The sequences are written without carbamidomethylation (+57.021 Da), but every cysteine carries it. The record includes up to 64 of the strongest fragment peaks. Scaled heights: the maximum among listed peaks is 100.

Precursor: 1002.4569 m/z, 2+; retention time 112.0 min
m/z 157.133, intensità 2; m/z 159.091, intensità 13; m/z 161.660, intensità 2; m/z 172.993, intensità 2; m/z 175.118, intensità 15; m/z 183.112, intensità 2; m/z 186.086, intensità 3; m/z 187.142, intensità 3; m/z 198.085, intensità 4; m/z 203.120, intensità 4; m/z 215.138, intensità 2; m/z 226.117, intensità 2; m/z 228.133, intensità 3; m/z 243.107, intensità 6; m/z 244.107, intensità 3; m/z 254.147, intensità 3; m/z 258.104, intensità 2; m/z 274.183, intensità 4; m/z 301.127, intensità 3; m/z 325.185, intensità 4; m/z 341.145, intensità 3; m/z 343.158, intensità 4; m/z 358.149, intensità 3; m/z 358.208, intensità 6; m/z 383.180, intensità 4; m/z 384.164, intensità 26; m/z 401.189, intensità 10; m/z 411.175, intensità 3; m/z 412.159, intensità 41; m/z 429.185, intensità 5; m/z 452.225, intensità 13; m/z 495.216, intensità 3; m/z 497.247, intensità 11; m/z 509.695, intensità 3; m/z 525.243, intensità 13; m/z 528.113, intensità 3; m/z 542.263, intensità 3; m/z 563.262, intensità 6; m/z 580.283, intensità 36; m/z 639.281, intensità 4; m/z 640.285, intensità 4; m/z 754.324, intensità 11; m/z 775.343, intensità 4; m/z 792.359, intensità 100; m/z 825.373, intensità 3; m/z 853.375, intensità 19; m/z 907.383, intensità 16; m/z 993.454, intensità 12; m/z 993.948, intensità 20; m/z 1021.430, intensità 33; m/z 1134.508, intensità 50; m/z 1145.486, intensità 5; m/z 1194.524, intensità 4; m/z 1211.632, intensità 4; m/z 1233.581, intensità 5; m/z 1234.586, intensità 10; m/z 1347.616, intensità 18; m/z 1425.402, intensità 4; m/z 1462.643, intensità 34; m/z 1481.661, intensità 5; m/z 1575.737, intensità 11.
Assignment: QGGWIDNVLNDPDQGGYR (highly likely)
Monoisotopic mass: 2002.9133 Da
Precursor mass error: -7.0 ppm
Bonds covered: 13 of 17
Measured neutral mass: 2002.899 Da
Fragment annotation: immonium W at 159.091; y1 at 175.118; b2 at 186.086; LN internal at 228.133; b3 at 243.107; GW internal at 244.107; GGW internal at 301.127; PDQ internal at 341.145; IDN internal at 343.158; a4 at 401.189; b4-H2O at 411.175; b4-NH3 at 412.159; b4 at 429.185; y4 at 452.225; b5-NH3 at 525.243; b5 at 542.263; y5-NH3 at 563.262; y5 at 580.283; b6-H2O at 639.281; y7-NH3 at 775.343; y7 at 792.359; b8-NH3 at 853.375; y8 at 907.383; precursor-H2O 2+ at 993.454; precursor-NH3 2+ at 993.948; y9 at 1021.430; y10 at 1134.508; y11 at 1233.581; y12 at 1347.616; y13 at 1462.643; y14 at 1575.737

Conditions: Proteins were proteolysed with trypsin. Instrument: Q Exactive; fragmentation: HCD.